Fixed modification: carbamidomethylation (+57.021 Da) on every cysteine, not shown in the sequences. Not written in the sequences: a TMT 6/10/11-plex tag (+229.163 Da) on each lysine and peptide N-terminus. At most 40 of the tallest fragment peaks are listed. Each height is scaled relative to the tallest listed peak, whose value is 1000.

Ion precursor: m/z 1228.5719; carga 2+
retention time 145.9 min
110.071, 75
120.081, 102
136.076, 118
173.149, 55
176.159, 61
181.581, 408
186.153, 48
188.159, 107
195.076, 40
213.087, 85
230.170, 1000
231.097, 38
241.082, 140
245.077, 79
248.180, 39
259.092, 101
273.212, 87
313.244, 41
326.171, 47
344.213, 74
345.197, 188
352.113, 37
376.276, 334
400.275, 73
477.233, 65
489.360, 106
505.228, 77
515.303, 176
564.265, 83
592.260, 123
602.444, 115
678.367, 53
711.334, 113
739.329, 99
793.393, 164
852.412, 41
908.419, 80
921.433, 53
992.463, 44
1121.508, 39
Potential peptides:
- DCSFLS[Phospho]AEEFDEDILK, 99%
Elemental formula: C99[13C]8H165N20[15N]2O39PS
Monoisotopic mass: 2455.1272 Da
Precursor error: +0.8 ppm
Explained intensity: 54%
Bonds covered: 8 of 15
From protein: Uncharacterized protein (PF3D7_0411000, Q9U0H8)
Annotation: 376.28 y1+ | 489.36 y2+ | 602.44 y3+ | 345.20 b1+ | 505.23 b2+ | 592.26 b3+ | 739.33 b4+ | 852.41 b5+ | 921.43 b6-H3PO4+ | 992.46 b7-H3PO4+ | 1121.51 b8-H3PO4+ | 477.23 a2+ | 564.27 a3+ | 711.33 a4+ | 120.08 imm F | 230.17 whole tag

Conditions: Organism: Plasmodium falciparum 3D7. Conditions of this sample: strain: 3D7 DiCre PP7-HA:loxP; material: schizonts (saponin-lysed parasite pellet); medium: RPMI 1640 with Albumax II in human erythrocytes; extract: SMOAC phosphopeptide enrichment, basic reversed-phase fractionation; tmt channels: vehicle (DMSO) vs rapamycin-induced PP7 disruption, 5 each; fraction: fraction 4. Proteins were cut into peptides with trypsin. MS instrument: Orbitrap Eclipse | fragmentation: HCD.